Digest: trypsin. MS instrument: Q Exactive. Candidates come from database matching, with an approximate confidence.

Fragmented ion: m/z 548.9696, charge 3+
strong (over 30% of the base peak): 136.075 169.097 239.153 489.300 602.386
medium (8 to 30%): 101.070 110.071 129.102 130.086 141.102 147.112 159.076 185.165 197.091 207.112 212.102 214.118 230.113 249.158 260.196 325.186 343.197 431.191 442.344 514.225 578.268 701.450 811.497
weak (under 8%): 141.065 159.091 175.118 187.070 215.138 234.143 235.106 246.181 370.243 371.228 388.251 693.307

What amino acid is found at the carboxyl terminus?
Lysine [K].

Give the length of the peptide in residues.
Length: 15 residues.

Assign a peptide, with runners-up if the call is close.
VNPAFDTAQVITQLK
Match confidence: near certain, 99%

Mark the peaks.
{"101.070": "imm. Q", "129.102": "y1-H2O", "130.086": "y1-NH3", "147.112": "y1", "197.091": "b2-NH3", "214.118": "b2", "260.196": "y2", "325.186": "int ITQ-H2O", "343.197": "int ITQ", "370.243": "y3-H2O", "371.228": "y3-NH3", "388.251": "y3", "431.191": "int PAFD", "489.300": "y4", "602.386": "y5", "701.450": "y6", "811.497": "y7-H2O"}

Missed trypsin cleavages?
Missed sites: 0.

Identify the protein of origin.
Helicase HerA-like C-terminal domain-containing protein (HMPREF9195_00326, A0AA87NRK9, Treponema medium), residues 342 to 356.

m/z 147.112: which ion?
m/z 147.112 is due to y1, that is, the last residue (K), charge 1+.

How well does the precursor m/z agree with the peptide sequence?
Calculated m/z 548.9700 implies an error of -0.8 ppm.